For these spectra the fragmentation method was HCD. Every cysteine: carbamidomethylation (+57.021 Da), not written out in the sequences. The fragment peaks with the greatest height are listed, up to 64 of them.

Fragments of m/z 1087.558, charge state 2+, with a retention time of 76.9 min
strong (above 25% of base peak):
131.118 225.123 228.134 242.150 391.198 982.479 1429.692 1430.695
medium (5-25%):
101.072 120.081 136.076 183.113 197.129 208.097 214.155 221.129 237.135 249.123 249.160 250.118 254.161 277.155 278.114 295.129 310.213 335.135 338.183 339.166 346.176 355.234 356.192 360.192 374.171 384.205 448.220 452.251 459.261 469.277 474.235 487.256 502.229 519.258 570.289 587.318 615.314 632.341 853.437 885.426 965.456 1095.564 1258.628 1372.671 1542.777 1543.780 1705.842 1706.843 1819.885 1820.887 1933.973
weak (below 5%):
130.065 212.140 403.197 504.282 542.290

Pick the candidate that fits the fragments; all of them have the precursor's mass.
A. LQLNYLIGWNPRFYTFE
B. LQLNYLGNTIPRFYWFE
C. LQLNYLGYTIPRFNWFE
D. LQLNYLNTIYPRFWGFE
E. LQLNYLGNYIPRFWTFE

Option E.

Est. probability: 99%
Annotated peaks:
242.150 → b2+
982.479 → y7+
1430.695 → y11+ isotope
1429.692 → y11+
391.198 → internal-LNY
228.134 → internal-LN
225.123 → b2-NH3+
136.076 → Y immonium
1543.780 → y12+ isotope
1542.777 → y12+
1095.564 → y8+
278.114 → internal-NY
120.081 → F immonium
355.234 → b3+
250.118 → internal-NY-CO
1258.628 → y9+
221.129 → internal-TF-CO
632.341 → b5+
254.161 → internal-PR
249.160 → internal-YL-CO
356.192 → internal-QLN
1372.671 → y10+
214.155 → a2+
452.251 → b4-NH3+
295.129 → y2+
1706.843 → y13+ isotope
335.135 → internal-GNY
1820.887 → y14+ isotope
249.123 → internal-TF
1705.842 → y13+
615.314 → b5-NH3+
448.220 → internal-NYLG
277.155 → internal-YL
101.072 → Q immonium
885.426 → y6+
519.258 → internal-QLNY
965.456 → y7-NH3+
469.277 → b4+
1819.885 → y14+
504.282 → internal-LNYL